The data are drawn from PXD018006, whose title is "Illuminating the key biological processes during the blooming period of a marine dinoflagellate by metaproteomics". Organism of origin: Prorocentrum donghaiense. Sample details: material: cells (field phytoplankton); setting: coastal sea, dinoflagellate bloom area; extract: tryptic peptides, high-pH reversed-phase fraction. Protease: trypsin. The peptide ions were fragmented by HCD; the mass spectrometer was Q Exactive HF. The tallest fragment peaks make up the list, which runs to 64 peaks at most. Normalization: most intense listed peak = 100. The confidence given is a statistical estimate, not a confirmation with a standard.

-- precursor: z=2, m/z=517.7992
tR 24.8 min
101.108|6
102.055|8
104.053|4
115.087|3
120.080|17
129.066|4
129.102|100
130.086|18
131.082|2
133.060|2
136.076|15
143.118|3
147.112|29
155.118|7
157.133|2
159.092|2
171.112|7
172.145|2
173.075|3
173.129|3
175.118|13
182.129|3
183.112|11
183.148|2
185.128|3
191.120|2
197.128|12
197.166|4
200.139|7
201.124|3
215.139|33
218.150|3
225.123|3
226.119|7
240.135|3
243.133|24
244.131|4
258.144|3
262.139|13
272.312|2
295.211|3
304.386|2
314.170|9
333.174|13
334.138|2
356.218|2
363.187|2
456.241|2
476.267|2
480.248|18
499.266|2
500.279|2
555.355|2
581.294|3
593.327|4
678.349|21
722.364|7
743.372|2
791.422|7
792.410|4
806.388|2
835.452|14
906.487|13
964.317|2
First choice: KALEIFADK
P(correct): 99%
Lower-ranked matches: -
Chemical formula: C48H79N11O14
Monoisotopic mass: 1033.5808 Da
Explained intensity: 57%
Order not shown by the fragments: none
Labelled peaks:
101.108,a1
102.055,immonium E
120.080,immonium F
129.102,y1-H2O
130.086,y1-NH3
147.112,y1
172.145,a2
182.129,b2-H2O
183.112,b2-NH3
200.139,b2
244.131,y2-H2O
262.139,y2
295.211,b3-H2O
314.170,int ALE
333.174,y3
334.138,int FAD
356.218,int LEI
480.248,y4
555.355,b5
593.327,y5
722.364,y6
835.452,y7
906.487,y8